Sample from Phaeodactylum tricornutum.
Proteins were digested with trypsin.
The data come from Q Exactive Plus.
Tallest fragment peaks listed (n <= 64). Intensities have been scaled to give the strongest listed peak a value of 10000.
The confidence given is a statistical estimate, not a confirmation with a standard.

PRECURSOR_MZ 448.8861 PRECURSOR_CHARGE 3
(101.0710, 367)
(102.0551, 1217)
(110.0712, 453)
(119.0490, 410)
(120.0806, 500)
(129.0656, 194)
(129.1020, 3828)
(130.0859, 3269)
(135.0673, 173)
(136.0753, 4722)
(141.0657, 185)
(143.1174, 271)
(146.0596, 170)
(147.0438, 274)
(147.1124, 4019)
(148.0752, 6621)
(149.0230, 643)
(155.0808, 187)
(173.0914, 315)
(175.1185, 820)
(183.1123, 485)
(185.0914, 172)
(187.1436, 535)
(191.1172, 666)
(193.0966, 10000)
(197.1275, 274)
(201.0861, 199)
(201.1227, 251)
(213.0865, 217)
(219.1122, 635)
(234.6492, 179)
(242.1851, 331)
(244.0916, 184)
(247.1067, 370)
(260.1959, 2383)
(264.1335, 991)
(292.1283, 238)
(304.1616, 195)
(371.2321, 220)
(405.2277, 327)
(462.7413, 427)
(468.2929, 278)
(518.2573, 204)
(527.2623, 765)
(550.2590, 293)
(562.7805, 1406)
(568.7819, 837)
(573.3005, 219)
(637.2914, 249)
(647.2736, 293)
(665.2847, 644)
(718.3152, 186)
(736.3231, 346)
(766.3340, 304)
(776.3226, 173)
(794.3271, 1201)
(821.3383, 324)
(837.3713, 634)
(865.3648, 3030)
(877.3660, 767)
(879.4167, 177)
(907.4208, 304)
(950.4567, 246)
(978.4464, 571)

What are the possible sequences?
[Carbamidomethyl]-YAEDRYTEIK
Conf.: 90%

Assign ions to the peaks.
m/z 102.0551: Imm-E
m/z 129.1020: y1-18
m/z 130.0859: y1-17
m/z 136.0753: Imm-Y
m/z 147.1124: y1
m/z 173.0914: int AE-28
m/z 193.0966: a1
m/z 201.0861: int AE
m/z 242.1851: y2-18
m/z 260.1959: y2
m/z 264.1335: a2
m/z 292.1283: b2
m/z 405.2277: y6(2+)
m/z 462.7413: y7(2+)
m/z 518.2573: y8-18(2+)
m/z 527.2623: y8(2+)
m/z 550.2590: int RYTE
m/z 562.7805: y9(2+)